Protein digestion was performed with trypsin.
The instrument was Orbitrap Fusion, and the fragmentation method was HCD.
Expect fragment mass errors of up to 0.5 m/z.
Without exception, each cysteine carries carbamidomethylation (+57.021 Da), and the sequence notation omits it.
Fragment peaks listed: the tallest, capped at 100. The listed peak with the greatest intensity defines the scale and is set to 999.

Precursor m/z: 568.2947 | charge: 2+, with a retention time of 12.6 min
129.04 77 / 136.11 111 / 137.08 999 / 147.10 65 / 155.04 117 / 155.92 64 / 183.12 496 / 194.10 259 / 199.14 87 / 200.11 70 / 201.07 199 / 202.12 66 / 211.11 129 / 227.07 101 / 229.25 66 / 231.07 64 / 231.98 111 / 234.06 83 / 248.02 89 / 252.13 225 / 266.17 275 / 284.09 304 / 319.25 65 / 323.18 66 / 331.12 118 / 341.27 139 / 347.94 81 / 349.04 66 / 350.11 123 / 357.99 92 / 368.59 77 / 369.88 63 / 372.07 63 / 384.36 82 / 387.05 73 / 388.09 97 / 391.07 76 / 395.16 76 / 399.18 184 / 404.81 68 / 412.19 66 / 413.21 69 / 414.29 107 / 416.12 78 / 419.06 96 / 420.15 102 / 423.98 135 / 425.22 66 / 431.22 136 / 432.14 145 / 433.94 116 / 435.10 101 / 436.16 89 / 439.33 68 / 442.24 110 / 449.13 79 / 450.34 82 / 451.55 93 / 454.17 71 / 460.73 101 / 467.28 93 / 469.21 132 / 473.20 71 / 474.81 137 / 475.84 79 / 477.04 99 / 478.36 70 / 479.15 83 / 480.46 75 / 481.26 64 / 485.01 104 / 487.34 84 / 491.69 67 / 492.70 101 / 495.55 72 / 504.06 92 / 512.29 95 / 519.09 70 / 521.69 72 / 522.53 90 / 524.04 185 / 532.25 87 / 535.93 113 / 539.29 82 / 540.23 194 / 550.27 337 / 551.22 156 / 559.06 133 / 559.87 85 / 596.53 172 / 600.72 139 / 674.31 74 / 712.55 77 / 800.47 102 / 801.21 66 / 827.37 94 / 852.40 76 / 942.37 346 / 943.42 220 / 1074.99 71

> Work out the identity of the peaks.
155.04 (y1 +K[Label:13C(6)15N(2)]), 284.09 (y2 +E), 399.18 (y3 +D), 512.29 (y4 +I), 827.37 (y7 +DTV), 414.29 (y7++), 942.37 (y8 +D), 194.10 (b2 +GK[Label:13C(6)15N(2)]), 423.98 (b4 +DD), 852.40 (b8), 137.08 (y1-H2O), 943.42 (y8 13C)

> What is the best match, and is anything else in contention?
GK[Label:13C(6)15N(2)]DDTVIDEK[Label:13C(6)15N(2)] 0.99

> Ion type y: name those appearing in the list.
y1, y2, y3, y4, y7 and y8.

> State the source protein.
Membrane-anchored lipid-binding protein YSP2 (YSP2, Q06681), residues 1057 to 1066.

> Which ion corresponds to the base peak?
The m/z 137.08 peak is y1-H2O, meaning the last residue (K), charge 1+ after loss of water.

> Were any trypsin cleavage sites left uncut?
No, none.